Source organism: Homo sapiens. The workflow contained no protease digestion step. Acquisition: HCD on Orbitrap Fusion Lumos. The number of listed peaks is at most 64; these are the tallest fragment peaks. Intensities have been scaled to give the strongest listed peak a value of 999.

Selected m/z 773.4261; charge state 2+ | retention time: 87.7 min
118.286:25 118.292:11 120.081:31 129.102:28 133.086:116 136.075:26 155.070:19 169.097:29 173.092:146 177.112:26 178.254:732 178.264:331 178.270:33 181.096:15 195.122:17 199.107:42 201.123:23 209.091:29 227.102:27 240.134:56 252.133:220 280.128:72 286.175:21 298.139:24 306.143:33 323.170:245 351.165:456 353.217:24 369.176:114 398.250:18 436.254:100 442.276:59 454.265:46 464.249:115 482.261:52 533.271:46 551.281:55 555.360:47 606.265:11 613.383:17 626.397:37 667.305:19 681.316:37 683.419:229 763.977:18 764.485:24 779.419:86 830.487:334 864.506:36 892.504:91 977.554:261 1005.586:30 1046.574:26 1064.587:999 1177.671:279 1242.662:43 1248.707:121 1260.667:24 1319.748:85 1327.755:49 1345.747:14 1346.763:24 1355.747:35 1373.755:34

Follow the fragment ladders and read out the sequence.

The precursor ion (m/z 773.4261, charge 2+) has a neutral mass of 1544.838 Da.

y ladder, starting at 19.018 for water plus a proton, read from the C-terminus:
y2 173.092: +154.074 = perhaps G + P (order unknown)
y3 286.175: +113.083 = L/I
y4 442.276: +156.101 = R
y5 555.360: +113.084 = L/I
y6 626.397: +71.037 = A
y7 683.419: +57.022 = G
y8 830.487: +147.068 = F
y9 977.554: +147.067 = F
y10 1064.587: +87.033 = S
y11 1177.671: +113.084 = L/I
y12 1248.707: +71.036 = A
y13 1319.748: +71.041 = A
What remains between the final y ion and the whole peptide (MH+)? 226.10 = perhaps E + P (order unknown)

The b series goes from the N-terminus, and its starting value is a proton (1.007):
b2 227.102: +226.095 = perhaps E + P (order unknown)
b3 298.139: +71.037 = A
b4 369.176: +71.037 = A
b5 482.261: +113.085 = L/I
b 1260.667: +778.406 = a stretch of undetermined residues
b 1373.755: +113.088 = L/I
Whole peptide (MH+, less water) minus the last b ion: 154.08 = perhaps G + P (order unknown)

Reading, N- to C-terminus: <gap 226.095>AALSFFGALRL<gap 154.074> (unresolved stretches are given as masses). L = Leu or Ile.

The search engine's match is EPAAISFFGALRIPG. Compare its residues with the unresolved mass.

226.095 = EP (calculated 226.095)
154.074 = PG (calculated 154.074)
Peptide mass: 1544.835 Da (calculated).

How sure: firm, 99%
Peak identities:
173.092	y2
286.175	y3
442.276	y4
555.360	y5
626.397	y6
683.419	y7
830.487	y8
977.554	y9
1064.587	y10
1177.671	y11
1248.707	y12
1319.748	y13
227.102	b2
298.139	b3
369.176	b4
482.261	b5
1260.667	b12
1373.755	b13
1046.574	y10-18
209.091	b2-18
280.128	b3-18
351.165	b4-18
464.249	b5-18
551.281	b6-18
1242.662	b12-18
1355.747	b13-18
199.107	a2
454.265	a5
169.097	int PA
201.123	int IS
240.134	int PAA
353.217	int PAAI
398.250	int GALR
120.081	F immonium